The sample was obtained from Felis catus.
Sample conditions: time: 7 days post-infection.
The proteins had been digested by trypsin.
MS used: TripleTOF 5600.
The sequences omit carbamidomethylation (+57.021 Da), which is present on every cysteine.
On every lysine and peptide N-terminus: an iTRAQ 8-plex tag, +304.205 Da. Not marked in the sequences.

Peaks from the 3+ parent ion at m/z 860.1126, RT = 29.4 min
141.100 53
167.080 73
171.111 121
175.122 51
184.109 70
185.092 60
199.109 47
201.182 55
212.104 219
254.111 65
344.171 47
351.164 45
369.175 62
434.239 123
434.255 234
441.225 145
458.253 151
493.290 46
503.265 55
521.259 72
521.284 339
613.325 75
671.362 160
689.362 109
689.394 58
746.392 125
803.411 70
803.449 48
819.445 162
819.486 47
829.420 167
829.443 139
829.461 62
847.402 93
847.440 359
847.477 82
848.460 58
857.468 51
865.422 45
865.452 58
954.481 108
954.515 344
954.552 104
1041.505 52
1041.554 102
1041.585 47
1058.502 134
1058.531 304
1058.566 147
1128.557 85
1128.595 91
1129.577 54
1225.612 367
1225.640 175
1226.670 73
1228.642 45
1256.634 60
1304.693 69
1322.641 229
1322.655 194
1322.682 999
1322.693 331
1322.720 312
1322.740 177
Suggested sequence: ESPAGTPNPTPPSSPSVGGVPWR
Assignment confidence: 0.99
Mods: only the fixed ones
Molecular formula: C107[13C]7H176N31[15N]O36
Precursor mass error: +1.1 ppm
Cleavages seen: 14 of 22
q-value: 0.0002
Protein match: Protein kinase domain-containing protein (BRSK2, A0ABI7W6Z2)
Residues: 477-499
Organism: Felis catus
Measured neutral mass: 2577.316 Da
Ions assigned: y1 +R 175.12 | y3 +PW 458.25 | y6 +GGV 671.36 | y8 +SV 857.47 | y9 +P 954.52 | y10 +S 1041.55 | y11 +S 1128.60 | y12 +P 1225.64 | y12^2 613.33 | y13 +P 1322.68 | b1 +E 434.26 | b2 +S 521.28 | b5 +PAG 746.39 | b6 +T 847.44 | b8 +PN 1058.53 | b10 +PT 1256.63 | y2-NH3 344.17 | y3-NH3 441.23 | y13-H2O 1304.69 | b6-H2O 829.44 | b8-NH3 1041.51 | a2 493.29 | a6 819.45 | a10 1228.64 | int SP-H2O 167.08 | int TP-CO 171.11 | int PN-CO 184.11 | int SP 185.09 | int TP 199.11 | int PN 212.10 | int PPSS 369.18